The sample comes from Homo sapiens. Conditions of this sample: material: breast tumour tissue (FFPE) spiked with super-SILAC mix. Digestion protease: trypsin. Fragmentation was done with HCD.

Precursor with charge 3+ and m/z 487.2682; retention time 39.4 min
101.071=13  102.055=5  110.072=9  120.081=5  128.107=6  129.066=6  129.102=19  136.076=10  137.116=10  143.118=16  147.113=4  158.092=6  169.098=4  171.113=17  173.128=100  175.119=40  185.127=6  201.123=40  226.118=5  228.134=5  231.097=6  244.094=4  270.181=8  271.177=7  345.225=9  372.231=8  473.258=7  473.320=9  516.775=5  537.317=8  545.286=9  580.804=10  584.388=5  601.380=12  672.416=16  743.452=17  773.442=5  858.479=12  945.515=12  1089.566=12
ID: TVVAGSSDAAQKAVR
Confidence in the match: 0.99
Modified residues: none | Chemical formula: C60H106N20O22 | Calculated monoisotopic mass: 1458.7791 Da | Matched intensity: 77% | Backbone bonds with an ion: 12 of 14 | Taxon: Homo sapiens
Marked peaks: 175.12 y1; 345.23 y3; 473.32 y4; 601.38 y5; 672.42 y6; 743.45 y7; 372.23 y7(2+); 858.48 y8; 945.52 y9; 473.26 y9(2+); 516.78 y10(2+); 1089.57 y11; 545.29 y11(2+); 580.80 y12(2+); 201.12 b2; 158.09 y1-NH3; 173.13 a2; 129.07 internal-AG; 143.12 internal-VA-CO; 171.11 internal-VA; 228.13 internal-VAG; 270.18 internal-VVA; 101.07 imm Q